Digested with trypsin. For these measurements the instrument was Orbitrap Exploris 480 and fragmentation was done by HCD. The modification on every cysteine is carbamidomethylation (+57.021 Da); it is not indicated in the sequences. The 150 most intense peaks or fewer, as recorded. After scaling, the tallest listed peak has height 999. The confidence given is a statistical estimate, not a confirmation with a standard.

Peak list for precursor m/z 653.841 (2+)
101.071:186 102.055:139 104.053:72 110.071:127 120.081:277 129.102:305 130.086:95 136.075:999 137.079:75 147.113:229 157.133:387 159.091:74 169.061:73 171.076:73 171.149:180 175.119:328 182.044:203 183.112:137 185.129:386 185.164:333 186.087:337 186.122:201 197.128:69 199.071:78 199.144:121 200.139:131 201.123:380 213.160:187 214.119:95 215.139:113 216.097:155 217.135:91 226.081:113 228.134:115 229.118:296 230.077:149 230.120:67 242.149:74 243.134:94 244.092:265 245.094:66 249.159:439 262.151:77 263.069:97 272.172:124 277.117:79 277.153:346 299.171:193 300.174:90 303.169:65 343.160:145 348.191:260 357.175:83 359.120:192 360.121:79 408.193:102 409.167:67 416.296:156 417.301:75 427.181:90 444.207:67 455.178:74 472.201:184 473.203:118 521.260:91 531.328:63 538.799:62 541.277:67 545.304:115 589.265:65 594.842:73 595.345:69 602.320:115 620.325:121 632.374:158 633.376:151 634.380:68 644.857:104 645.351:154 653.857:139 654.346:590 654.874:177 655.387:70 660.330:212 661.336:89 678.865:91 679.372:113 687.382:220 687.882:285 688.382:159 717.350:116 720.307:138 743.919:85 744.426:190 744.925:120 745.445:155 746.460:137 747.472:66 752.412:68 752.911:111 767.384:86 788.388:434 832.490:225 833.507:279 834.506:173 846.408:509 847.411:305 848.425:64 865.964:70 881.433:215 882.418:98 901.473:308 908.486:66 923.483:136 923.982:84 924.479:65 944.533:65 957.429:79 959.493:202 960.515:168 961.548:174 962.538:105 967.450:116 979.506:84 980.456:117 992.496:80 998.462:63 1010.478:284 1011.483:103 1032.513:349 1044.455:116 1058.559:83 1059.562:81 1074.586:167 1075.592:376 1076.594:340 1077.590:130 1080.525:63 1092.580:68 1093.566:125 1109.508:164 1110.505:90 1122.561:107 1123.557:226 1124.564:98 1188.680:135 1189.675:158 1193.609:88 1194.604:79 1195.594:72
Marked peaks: imm(Y) = 136.08 | y7 = 846.41 | a2 = 157.13 | b2 = 185.13 | y2-NH3 = 201.12 | y1-H2O = 129.10 | y7 M+1 = 847.41 | b3 = 348.19 | y1 = 147.11 | y6 = 660.33 | y8 = 959.49 | imm(Q) = 101.07 | y2-H2O = 200.14 | y5 = 545.30 | y9 = 1122.56 | y1-NH3 = 130.09 | y6 M+1 = 661.34 | imm(Y) M+1 = 137.08 | imm(W) = 159.09
Top candidate: LAYLWDAQQAK
Conf.: firm, 99%
Molecular formula: C61H91N15O17; Intensity explained: 21%; Backbone bonds with an ion: 6 of 10; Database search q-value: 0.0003; Order taken from the database: L1-A2, A7-A10
Probable second peptide in the scan: LYMIADNDVVR (2+, m/z 654.83): y1 = 175.12 | b2 = 277.15 | b3 = 408.19 | y6 = 717.35 | y7 = 788.39 | y8 = 901.47 | y9 = 1032.51